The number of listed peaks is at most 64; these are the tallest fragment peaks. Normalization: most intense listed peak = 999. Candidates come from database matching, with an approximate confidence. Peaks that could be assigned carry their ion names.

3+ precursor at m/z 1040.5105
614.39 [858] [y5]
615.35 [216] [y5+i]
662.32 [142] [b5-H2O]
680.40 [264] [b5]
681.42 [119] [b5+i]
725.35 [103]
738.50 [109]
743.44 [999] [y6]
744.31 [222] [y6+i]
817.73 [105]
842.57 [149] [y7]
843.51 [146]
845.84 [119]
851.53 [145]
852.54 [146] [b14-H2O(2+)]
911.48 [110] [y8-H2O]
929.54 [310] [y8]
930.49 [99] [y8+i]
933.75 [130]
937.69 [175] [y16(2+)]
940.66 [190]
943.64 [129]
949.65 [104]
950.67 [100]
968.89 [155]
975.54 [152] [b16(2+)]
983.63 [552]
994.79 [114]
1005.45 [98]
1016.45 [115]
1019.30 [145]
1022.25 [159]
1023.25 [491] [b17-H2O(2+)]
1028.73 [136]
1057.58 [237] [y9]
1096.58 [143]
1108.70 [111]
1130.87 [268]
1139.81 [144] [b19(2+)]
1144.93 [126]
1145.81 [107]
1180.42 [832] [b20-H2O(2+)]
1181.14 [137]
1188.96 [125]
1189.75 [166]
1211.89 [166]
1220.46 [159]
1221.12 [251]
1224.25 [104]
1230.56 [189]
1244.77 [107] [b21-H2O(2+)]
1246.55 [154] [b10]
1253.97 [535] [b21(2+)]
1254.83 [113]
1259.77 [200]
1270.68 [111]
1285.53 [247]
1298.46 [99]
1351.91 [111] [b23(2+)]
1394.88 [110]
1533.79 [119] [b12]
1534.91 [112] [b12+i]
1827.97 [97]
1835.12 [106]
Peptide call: EQFQFPQNNLC[Propionamide]ITSIDIQSVEPVDQR (prob. 40%)
Neutral mass: 3118.510 Da

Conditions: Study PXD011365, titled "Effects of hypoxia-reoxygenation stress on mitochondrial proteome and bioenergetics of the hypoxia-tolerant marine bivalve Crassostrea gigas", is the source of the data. The origin of the sample is Magallana gigas. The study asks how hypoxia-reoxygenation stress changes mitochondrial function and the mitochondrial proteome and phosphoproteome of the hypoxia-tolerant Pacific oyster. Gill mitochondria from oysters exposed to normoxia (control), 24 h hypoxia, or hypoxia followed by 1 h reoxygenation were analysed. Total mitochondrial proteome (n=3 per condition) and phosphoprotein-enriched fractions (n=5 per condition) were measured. Experimental condition: material: gill mitochondria; extract: phosphoprotein-enriched mitochondrial proteins. The proteins were cleaved with trypsin. Fragmentation technique: CID. The fragment scans are low resolution (about ±0.5 m/z).